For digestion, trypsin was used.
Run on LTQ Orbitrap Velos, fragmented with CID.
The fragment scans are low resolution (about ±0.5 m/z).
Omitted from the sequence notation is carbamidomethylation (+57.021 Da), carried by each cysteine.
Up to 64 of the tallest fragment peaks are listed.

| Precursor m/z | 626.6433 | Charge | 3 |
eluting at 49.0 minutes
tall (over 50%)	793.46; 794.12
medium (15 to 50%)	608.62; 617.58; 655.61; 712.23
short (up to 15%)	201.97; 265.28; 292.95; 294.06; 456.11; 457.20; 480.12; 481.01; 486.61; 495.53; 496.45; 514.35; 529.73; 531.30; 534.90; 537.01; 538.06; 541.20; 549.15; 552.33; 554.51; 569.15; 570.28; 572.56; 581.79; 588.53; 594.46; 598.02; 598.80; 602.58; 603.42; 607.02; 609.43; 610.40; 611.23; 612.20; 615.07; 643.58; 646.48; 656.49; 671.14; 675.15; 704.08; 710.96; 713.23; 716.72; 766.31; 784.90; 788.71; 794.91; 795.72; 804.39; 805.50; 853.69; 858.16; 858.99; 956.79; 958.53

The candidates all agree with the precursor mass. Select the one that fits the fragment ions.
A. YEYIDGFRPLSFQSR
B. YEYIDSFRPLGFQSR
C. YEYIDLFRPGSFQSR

Option B: YEYIDSFRPLGFQSR.

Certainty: confident
Annotation: 804.39 = y7, 554.51 = y9^2+, 598.02 = y10^2+, 655.61 = y11^2+, 712.23 = y12^2+, 793.46 = y13^2+, 292.95 = b2, 456.11 = b3, 569.15 = b4, 457.20 = b3 13C, 570.28 = b4 13C, 805.50 = y7 13C